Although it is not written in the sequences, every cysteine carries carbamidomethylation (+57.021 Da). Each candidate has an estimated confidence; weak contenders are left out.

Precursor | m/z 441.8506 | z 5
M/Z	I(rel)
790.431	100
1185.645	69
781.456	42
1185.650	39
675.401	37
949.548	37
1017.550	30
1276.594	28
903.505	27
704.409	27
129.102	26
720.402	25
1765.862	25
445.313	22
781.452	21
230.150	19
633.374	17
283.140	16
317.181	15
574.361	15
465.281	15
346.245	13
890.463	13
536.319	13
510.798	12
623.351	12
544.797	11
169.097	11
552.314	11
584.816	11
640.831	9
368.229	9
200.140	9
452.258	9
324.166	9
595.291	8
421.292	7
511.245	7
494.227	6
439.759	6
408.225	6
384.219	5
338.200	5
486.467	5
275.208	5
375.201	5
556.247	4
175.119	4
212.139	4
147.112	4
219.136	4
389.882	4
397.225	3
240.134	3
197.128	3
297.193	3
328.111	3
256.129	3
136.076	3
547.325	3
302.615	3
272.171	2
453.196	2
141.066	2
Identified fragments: 129.102 -> y1-H2O, 147.112 -> y1, 169.097 -> internal-PA, 200.140 -> internal-AK, 212.139 -> b2-H2O, 230.150 -> b2, 240.134 -> internal-APA, 256.129 -> internal-SPA, 275.208 -> y2, 283.140 -> internal-PAN, 297.193 -> internal-PAK, 317.181 -> b3, 338.200 -> y6++, 346.245 -> y3, 368.229 -> internal-AKPA, 408.225 -> internal-PAPAA, 439.759 -> b9++, 445.313 -> y4, 452.258 -> y8++, 465.281 -> internal-PAKPA, 510.798 -> b11++, 544.797 -> y10++, 574.361 -> y5, 584.816 -> y11-NH3++, 675.401 -> y6, 781.456 -> b8, 790.431 -> y7, 903.505 -> y8, 949.548 -> b10, 1017.550 -> y9, 1185.645 -> y11
Assignment: TKSPAKPAPAAPANLDTEVAKK
Conf.: confident
Other contenders: none found
Modifications: none
Monoisotopic mass: 2204.2165 Da
Precursor error: +0.1 ppm
Share of listed intensity explained: 64%
Bonds covered: 16 of 21
Source protein: PB1 domain-containing protein (CHLRE_10g430501v5, A0A2K3D9U2)
Position in protein: 6-27
Precursor neutral mass: 2204.217 Da

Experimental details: The biological source of the sample is Chlamydomonas reinhardtii. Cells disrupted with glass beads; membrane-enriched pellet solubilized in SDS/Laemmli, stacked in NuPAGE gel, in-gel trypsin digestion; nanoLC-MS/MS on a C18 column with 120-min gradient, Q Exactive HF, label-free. Conditions of this sample: material: cells, membrane-enriched pellet; treatment: UV-B; time: 16 h; medium: High Salt Medium. The digesting enzyme was trypsin. Instrument for these spectra: Q Exactive HF.